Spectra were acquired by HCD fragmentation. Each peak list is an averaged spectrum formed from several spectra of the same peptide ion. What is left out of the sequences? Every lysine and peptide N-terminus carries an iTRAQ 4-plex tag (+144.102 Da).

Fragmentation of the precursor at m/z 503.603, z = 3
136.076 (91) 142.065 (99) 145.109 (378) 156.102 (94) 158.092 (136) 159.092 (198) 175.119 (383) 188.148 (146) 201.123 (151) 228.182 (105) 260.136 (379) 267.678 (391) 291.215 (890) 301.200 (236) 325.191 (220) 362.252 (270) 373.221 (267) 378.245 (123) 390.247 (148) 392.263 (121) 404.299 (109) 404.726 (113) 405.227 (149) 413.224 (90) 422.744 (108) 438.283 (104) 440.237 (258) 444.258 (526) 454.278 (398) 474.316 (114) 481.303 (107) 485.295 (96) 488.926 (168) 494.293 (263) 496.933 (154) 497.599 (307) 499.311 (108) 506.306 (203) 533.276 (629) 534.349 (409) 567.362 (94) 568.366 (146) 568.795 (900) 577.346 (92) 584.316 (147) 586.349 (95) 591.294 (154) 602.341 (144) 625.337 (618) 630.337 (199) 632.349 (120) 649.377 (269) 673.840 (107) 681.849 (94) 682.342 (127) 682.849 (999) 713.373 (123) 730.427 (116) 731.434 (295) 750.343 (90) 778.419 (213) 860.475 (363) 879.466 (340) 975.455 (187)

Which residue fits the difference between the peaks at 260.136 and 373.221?
The spacing of 113.085 matches leucine or isoleucine (L/I), whose residue mass is 113.084.

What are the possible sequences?
DIAWTEDSKR 0.99

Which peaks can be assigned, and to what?
145.109: cleaved tag, 158.092: y1-NH3, 159.092: immonium W, 175.119: y1, 260.136: b1, 267.678: y3^2, 325.191: y4^2, 373.221: b2, 440.237: y6^2, 444.258: b3, 497.599: precursor-H2O^3, 533.276: y7^2, 534.349: y3, 568.795: y8^2, 602.341: a4, 625.337: y9^2, 630.337: b4, 632.349: y4-NH3, 649.377: y4, 713.373: b5-H2O, 778.419: y5, 879.466: y6, 975.455: b7

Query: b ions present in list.
b1, b2, b3, b4 and b7.